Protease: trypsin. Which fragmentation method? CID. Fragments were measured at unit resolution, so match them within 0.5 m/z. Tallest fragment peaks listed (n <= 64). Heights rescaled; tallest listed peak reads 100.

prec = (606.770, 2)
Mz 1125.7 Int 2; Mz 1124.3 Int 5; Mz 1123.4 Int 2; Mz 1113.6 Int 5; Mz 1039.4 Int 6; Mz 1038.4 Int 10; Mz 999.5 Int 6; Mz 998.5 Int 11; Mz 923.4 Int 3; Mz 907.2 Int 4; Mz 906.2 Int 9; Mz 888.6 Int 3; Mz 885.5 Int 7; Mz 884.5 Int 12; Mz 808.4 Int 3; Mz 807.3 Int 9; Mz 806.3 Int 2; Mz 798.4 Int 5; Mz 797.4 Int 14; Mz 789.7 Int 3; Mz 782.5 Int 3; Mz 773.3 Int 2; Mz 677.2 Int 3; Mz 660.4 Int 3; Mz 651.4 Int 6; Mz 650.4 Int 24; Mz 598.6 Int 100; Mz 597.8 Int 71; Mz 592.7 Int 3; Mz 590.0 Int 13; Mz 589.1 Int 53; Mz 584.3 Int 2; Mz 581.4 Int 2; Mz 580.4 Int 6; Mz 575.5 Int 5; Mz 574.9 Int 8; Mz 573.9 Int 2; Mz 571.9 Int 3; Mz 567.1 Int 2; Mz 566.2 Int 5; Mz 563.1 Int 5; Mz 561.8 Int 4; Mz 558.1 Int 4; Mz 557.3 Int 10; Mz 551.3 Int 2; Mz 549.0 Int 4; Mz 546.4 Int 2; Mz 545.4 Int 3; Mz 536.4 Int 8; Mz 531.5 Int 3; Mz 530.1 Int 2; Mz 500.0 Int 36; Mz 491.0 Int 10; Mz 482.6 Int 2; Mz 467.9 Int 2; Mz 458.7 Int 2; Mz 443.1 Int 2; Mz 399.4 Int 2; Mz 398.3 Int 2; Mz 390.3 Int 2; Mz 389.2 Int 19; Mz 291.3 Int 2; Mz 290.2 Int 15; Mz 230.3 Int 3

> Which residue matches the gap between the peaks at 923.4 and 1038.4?
The spacing of 115.0 matches aspartate (D), whose residue mass is 115.0.

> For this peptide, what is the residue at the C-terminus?
That is arginine (R).

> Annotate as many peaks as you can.
m/z 290.2: y2
m/z 389.2: y3
m/z 536.4: y4
m/z 650.4: y5
m/z 797.4: y6
m/z 884.5: y7
m/z 998.5: y8
m/z 500.0: y8++
m/z 1113.6: y9
m/z 557.3: y9++
m/z 677.2: b6
m/z 923.4: b8
m/z 1038.4: b9
m/z 491.0: y8-H2O++
m/z 398.3: b4-H2O
m/z 660.4: b6-NH3
m/z 806.3: b7-H2O
m/z 807.3: b7-NH3
m/z 597.8: parent-H2O++
m/z 390.3: y3 M+1
m/z 651.4: y5 M+1
m/z 798.4: y6 M+1
m/z 808.4: b7-NH3 M+1
m/z 885.5: y7 M+1
m/z 999.5: y8 M+1
m/z 1039.4: b9 M+1

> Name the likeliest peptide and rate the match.
VDNSM[+15.9949]NFVDR
Estimated confidence: very high, 99%

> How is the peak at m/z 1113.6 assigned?
Peak at m/z 1113.6, assigned y9: the last 9 residues (DNSMNFVDR), charge 1+.